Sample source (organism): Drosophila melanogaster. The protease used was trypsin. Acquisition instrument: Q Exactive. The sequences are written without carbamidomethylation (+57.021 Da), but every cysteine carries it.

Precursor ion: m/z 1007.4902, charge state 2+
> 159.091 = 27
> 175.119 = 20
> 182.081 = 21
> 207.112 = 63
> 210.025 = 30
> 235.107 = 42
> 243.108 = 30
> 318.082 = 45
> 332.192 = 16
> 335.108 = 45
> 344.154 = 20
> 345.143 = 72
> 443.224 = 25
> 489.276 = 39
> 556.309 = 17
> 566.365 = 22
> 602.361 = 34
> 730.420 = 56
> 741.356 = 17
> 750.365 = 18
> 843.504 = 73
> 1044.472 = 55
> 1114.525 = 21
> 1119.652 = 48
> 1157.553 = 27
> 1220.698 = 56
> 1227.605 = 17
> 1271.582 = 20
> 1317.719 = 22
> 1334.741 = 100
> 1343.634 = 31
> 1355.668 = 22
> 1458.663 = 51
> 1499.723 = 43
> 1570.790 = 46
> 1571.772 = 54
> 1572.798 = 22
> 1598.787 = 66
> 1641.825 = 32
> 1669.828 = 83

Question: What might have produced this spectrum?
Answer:
1) VTNQLDWIRDNSGVAYY, 99%

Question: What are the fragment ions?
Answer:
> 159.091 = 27 [imm. W]
> 175.119 = 20 [?]
> 182.081 = 21 [y1]
> 207.112 = 63 [AY-CO internal]
> 210.025 = 30 [?]
> 235.107 = 42 [AY internal]
> 243.108 = 30 [NQ internal]
> 318.082 = 45 [?]
> 332.192 = 16 [?]
> 335.108 = 45 [?]
> 344.154 = 20 [TNQ internal]
> 345.143 = 72 [y2]
> 443.224 = 25 [b4]
> 489.276 = 39 [?]
> 556.309 = 17 [b5]
> 566.365 = 22 [?]
> 602.361 = 34 [?]
> 730.420 = 56 [?]
> 741.356 = 17 [b13-H2O 2+]
> 750.365 = 18 [b13 2+]
> 843.504 = 73 [?]
> 1044.472 = 55 [y9]
> 1114.525 = 21 [?]
> 1119.652 = 48 [?]
> 1157.553 = 27 [y10]
> 1220.698 = 56 [?]
> 1227.605 = 17 [?]
> 1271.582 = 20 [?]
> 1317.719 = 22 [?]
> 1334.741 = 100 [?]
> 1343.634 = 31 [y11]
> 1355.668 = 22 [b11]
> 1458.663 = 51 [y12]
> 1499.723 = 43 [b13]
> 1570.790 = 46 [a14]
> 1571.772 = 54 [?]
> 1572.798 = 22 [?]
> 1598.787 = 66 [b14]
> 1641.825 = 32 [a15]
> 1669.828 = 83 [b15]

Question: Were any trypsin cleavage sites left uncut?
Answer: 1 missed: after R9.

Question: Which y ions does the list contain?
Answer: y1, y2, y9, y10, y11 and y12.